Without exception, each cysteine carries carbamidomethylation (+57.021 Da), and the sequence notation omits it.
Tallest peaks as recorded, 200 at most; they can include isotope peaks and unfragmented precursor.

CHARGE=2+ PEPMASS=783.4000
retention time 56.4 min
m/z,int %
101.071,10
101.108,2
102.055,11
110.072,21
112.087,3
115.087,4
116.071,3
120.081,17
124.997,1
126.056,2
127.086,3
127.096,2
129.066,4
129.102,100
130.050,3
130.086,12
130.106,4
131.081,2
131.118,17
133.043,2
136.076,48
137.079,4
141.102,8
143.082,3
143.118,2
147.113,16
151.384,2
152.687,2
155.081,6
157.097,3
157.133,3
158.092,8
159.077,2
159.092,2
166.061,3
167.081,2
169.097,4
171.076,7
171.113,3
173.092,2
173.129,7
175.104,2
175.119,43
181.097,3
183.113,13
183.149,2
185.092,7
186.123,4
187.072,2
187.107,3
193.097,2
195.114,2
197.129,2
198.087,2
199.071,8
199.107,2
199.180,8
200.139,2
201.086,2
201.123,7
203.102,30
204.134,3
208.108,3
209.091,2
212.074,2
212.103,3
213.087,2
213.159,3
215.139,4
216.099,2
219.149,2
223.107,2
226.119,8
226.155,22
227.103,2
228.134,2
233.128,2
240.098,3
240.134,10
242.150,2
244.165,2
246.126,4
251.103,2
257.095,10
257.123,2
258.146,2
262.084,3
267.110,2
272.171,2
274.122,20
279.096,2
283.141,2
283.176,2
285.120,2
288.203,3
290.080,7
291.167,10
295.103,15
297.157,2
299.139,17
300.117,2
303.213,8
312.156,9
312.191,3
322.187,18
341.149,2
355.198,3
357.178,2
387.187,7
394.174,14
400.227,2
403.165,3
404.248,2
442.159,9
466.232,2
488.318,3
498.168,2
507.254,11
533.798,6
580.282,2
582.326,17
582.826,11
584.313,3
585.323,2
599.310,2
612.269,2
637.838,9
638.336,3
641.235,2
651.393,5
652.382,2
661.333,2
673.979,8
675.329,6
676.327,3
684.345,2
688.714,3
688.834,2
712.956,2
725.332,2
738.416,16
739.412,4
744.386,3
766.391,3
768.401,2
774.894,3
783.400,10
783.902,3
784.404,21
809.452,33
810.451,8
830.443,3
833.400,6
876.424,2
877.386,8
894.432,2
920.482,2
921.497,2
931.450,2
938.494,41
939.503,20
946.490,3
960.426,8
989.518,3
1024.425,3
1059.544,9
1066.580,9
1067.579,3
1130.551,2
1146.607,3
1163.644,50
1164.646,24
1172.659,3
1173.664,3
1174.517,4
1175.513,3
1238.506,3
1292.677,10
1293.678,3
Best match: LCEPKEASYSLIR
Confidence in the match: firm
Monoisotopic mass: 1564.7919 Da
Precursor mass error: -4.1 ppm
Protein: Heterochromatin protein 1-binding protein 3 (HP1BP3, Q5SSJ5)
Residues: 270-282
Protein's organism: Homo sapiens
Measured neutral mass: 1564.785 Da
Residues the ladder does not order: L1-C2, S8-Y9, S10-L11
What each peak is: 101.108 (imm K), 102.055 (imm E), 112.087 (imm R-NH3), 133.043 (imm C(cam)), 136.076 (imm Y), 137.079 (imm Y 13C), 158.092 (y(1)-NH3), 175.119 (y(1)), 246.126 (a(2)), 274.122 (b(2)), 288.203 (y(2)), 355.198 (EPK internal), 403.165 (b(3)), 488.318 (y(4)), 533.798 (y(9)++), 582.326 (y(10)++), 582.826 (y(10)++ 13C), 637.838 (y(11)-H2O++), 638.336 (y(11)-H2O++ 13C), 676.327 (PKEASY internal), 738.416 (y(6)), 739.412 (y(6) 13C), 774.894 (precursor-NH3++), 783.400 (precursor++), 783.902 (precursor++ 13C), 809.452 (y(7)), 810.451 (y(7) 13C), 920.482 (y(8)-H2O), 938.494 (y(8)), 939.503 (y(8) 13C), 1066.580 (y(9)), 1067.579 (y(9) 13C), 1146.607 (y(10)-NH3), 1163.644 (y(10)), 1164.646 (y(10) 13C), 1292.677 (y(11)), 1293.678 (y(11) 13C)

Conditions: Material from Homo sapiens was analysed. Protein cleavage by trypsin. Note that fragmentation was by HCD.